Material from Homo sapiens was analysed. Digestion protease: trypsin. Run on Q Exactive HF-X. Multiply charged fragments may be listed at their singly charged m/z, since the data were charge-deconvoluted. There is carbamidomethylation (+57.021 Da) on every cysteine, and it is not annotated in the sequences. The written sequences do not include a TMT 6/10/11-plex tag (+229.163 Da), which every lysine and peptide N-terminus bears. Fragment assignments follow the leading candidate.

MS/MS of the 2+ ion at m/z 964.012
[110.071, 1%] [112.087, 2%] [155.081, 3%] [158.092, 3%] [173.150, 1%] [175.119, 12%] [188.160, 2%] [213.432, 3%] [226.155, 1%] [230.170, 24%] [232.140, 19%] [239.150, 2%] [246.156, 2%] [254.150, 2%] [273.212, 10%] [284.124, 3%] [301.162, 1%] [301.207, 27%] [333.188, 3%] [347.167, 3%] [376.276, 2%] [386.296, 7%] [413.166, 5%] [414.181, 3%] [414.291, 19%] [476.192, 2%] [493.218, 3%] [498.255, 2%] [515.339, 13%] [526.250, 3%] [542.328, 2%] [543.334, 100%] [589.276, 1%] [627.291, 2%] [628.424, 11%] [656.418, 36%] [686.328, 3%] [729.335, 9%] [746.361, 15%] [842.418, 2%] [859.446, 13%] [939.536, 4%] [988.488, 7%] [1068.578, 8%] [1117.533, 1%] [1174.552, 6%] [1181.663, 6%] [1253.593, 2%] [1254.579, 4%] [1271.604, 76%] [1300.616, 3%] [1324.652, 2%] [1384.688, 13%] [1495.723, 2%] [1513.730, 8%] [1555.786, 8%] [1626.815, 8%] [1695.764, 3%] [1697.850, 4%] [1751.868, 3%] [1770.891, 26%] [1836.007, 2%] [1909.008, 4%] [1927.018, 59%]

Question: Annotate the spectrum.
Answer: 112.087 -> imm R-17 | 155.081 -> int. PG | 158.092 -> y(1)-17 | 175.119 -> y(1) | 230.170 -> whole tag | 246.156 -> y(2) | 254.150 -> int. PGV | 273.212 -> a(1) | 284.124 -> int. PGE | 301.207 -> b(1) | 333.188 -> y(3) | 386.296 -> a(2) | 413.166 -> int. PGEE | 414.181 -> int. PGVC | 414.291 -> b(2) | 476.192 -> y(4)-17 | 493.218 -> y(4) | 515.339 -> a(3) | 526.250 -> int. PGEEL | 543.334 -> b(3) | 628.424 -> a(4) | 656.418 -> b(4) | 729.335 -> y(7)-17 | 746.361 -> y(7) | 842.418 -> y(8)-17 | 859.446 -> y(8) | 939.536 -> b(7) | 988.488 -> y(9) | 1068.578 -> b(8) | 1117.533 -> y(10) | 1174.552 -> y(11) | 1181.663 -> b(9) | 1253.593 -> y(12)-18 | 1254.579 -> y(12)-17 | 1271.604 -> y(12) | 1384.688 -> y(13) | 1495.723 -> y(14)-18 | 1513.730 -> y(14) | 1626.815 -> y(15) | 1927.018 -> prec

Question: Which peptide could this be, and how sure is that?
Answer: ALEIPGEELPGVCSAR
Match confidence: 0.99
Competing matches: -